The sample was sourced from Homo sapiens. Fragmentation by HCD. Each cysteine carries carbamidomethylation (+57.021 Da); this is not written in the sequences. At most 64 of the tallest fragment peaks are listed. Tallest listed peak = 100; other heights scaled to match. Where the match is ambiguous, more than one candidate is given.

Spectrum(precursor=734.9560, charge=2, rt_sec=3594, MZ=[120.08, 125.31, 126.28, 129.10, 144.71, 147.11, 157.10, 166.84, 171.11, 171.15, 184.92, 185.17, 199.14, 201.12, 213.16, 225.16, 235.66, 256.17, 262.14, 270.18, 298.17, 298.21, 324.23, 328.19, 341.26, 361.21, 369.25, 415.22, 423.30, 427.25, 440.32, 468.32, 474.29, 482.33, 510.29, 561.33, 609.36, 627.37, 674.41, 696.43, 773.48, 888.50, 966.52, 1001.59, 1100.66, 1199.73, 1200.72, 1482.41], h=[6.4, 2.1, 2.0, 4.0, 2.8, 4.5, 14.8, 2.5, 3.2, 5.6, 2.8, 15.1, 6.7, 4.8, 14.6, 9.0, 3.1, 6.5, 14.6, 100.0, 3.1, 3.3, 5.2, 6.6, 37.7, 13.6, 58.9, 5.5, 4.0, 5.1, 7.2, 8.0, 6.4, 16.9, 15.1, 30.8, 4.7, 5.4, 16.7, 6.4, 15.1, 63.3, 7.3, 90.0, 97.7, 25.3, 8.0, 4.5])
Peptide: VGLVVLDVISLVDK (secure)
Modifications: none
Monoisotopic mass: 1467.8912 Da
Intensity explained: 86%
Protein: Ketohexokinase (KHK, P50053)
Species: Homo sapiens
Measured neutral mass: 1467.897 Da
Order not shown by the fragments: V1-G2
Peak labels:
| m/z | ion |
|---|---|
| 129.10 | a2+ |
| 147.11 | y1+ |
| 157.10 | b2+ |
| 171.11 | int GL |
| 171.15 | int VV-CO |
| 185.17 | int LV-CO |
| 199.14 | int VV |
| 201.12 | int IS |
| 213.16 | int LV |
| 262.14 | y2+ |
| 270.18 | b3+ |
| 328.19 | int VLD |
| 341.26 | a4+ |
| 361.21 | y3+ |
| 369.25 | b4+ |
| 415.22 | int DVIS |
| 427.25 | int VVLD |
| 440.32 | a5+ |
| 468.32 | b5+ |
| 474.29 | y4+ |
| 561.33 | y5+ |
| 674.41 | y6+ |
| 696.43 | b7+ |
| 773.48 | y7+ |
| 888.50 | y8+ |
| 1001.59 | y9+ |
| 1100.66 | y10+ |
| 1199.73 | y11+ |